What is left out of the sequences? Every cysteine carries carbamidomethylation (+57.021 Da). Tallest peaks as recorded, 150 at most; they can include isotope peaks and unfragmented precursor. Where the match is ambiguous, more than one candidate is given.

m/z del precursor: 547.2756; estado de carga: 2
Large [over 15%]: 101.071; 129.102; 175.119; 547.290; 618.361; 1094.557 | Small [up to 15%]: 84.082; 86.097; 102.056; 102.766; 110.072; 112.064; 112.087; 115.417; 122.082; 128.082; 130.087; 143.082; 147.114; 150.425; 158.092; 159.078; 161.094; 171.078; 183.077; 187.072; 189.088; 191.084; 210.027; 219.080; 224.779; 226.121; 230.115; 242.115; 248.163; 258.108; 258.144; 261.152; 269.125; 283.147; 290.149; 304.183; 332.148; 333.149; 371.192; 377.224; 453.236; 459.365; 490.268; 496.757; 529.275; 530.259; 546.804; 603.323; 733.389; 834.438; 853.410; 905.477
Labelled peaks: {"175.119": "y(1)+ +R", "290.149": "y(2)+ +D", "490.268": "y(4)+ +SI", "618.361": "y(5)+ +K", "733.389": "y(6)+ +D", "834.438": "y(7)+ +T", "905.477": "y(8)+ +A", "453.236": "y(8)++", "496.757": "y(9)++ +S", "189.088": "b(2)+ +TS", "158.092": "y(1)-NH3+", "171.078": "b(2)-H2O+", "242.115": "b(3)-H2O+", "161.094": "a(2)+", "84.082": "imm K-NH3", "86.097": "imm L/I", "112.087": "imm R-NH3"}
Rank 1: TSATDKSIDR (confidence 99%)
Modified residues: none; Theoretical neutral mass: 1092.5411 Da; Precursor mass error: -4.1 ppm; Matched intensity: 34%; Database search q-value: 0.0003; Order not shown by the fragments: S7-I8

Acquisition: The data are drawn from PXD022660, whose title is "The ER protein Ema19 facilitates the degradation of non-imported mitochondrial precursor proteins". The study covers Chlamydomonas reinhardtii and Saccharomyces cerevisiae. The proteins had been digested by trypsin. Which instrument? Q Exactive HF. Peaks come from MaxQuant's processed lists, in which most multiply charged fragments are given as 1+.